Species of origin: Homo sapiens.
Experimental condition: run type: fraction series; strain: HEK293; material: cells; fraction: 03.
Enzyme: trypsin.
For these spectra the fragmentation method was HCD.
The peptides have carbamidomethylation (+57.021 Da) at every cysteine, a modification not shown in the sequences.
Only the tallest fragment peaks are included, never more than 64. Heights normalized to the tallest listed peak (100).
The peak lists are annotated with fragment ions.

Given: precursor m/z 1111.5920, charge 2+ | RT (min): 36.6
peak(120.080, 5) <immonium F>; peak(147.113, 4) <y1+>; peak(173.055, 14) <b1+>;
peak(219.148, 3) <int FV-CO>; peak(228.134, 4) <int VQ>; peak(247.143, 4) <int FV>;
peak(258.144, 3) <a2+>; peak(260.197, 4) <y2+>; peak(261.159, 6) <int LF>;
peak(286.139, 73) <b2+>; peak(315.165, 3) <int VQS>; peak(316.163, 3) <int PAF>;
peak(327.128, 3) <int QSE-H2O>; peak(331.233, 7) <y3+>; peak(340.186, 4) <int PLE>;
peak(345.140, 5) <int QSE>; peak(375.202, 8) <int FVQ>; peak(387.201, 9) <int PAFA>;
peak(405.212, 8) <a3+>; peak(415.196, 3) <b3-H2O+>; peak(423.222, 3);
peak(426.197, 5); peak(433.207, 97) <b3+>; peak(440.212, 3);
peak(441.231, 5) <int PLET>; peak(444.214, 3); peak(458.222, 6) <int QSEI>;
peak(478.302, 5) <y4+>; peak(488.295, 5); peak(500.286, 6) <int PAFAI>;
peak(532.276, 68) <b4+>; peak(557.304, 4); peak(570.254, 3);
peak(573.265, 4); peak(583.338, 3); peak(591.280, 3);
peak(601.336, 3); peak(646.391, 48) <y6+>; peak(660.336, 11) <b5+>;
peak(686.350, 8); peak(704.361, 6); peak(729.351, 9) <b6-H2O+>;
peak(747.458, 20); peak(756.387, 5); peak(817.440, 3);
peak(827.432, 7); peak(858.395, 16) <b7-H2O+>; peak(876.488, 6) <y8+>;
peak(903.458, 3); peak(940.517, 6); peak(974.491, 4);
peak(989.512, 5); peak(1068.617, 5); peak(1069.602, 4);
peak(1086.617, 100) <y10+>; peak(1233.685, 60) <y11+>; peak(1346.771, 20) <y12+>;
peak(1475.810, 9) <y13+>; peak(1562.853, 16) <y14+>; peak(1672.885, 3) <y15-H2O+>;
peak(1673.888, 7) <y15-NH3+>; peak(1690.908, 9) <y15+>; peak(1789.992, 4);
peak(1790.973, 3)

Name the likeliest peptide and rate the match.
1. (carb)-ELFVQSEIFPLETPAFAIK [99%]

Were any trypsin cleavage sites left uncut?
Missed sites: 0.

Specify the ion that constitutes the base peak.
At m/z 1086.617 the ion is y10+, which denotes the last 10 residues (PLETPAFAIK), charge 1+.

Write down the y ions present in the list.
y1, y2, y3, y4, y6, y8, y10, y11, y12, y13, y14 and y15.